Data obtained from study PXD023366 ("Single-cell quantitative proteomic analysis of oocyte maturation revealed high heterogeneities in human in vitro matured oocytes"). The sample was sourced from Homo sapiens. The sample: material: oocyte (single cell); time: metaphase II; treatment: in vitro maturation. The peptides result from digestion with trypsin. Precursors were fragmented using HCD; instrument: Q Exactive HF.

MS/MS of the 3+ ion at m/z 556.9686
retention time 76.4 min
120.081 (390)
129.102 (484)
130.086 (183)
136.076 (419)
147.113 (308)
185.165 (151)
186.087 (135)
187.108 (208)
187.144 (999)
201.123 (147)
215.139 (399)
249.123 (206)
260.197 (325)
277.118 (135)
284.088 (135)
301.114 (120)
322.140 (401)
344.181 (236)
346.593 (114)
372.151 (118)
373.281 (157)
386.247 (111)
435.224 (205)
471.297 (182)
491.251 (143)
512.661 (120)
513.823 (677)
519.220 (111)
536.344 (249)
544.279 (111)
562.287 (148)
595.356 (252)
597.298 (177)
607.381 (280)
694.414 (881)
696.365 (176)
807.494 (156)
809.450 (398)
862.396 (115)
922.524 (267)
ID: TLEFAGQDLSAYLLK
Assignment confidence: 99%
Chemical formula: C77H121N17O24
Monoisotopic mass: 1667.8770 Da
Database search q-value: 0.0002
Source protein: Actin-like protein 8 (ACTL8, Q9H568)
Position in protein: 172-186
Species: Homo sapiens
Neutral mass: 1667.884 Da
Ions assigned: immonium F = 120.08 | y1-H2O+ = 129.10 | y1-NH3+ = 130.09 | immonium Y = 136.08 | y1+ = 147.11 | int(GQ) = 186.09 | y3++ = 187.14 | int(LS) = 201.12 | b2+ = 215.14 | int(EF-CO) = 249.12 | y2+ = 260.20 | int(EF) = 277.12 | int(GQD) = 301.11 | int(SAY) = 322.14 | b3+ = 344.18 | int(AGQD) = 372.15 | y3+ = 373.28 | int(LSAY) = 435.22 | b4+ = 491.25 | y4+ = 536.34 | b5-H2O+ = 544.28 | b5+ = 562.29 | y5+ = 607.38 | y6+ = 694.41 | y7+ = 807.49 | b8+ = 862.40 | y8+ = 922.52